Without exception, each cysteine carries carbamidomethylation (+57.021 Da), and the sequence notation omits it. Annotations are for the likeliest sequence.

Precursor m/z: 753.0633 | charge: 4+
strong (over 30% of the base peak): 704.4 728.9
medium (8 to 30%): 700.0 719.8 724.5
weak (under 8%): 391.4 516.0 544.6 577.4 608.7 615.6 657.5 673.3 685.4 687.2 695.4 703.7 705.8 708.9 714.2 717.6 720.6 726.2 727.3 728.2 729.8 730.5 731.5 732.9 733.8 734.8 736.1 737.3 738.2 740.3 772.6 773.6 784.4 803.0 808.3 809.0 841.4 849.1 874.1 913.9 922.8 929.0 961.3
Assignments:
737.3,y12^2
841.4,b9-H3PO4
724.5,b13-H2O^2
719.8,b14-H3PO4^2
728.9,p-H3PO4^4
Interpretation: KGAAEEADS(+79.97)EDS(+79.97)DAEEKPVKQEDFPK, 99%
Precursor mass error: +0.9 ppm; Explained intensity: 49%; Cleavages seen: 1 of 25; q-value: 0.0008

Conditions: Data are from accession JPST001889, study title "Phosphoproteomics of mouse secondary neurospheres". The sample derives from Mus musculus. Conditions of this sample: material: secondary neurospheres (neural stem cells). Proteolysis: trypsin. Instrument | LTQ Orbitrap. Expect fragment mass errors of up to 0.5 m/z.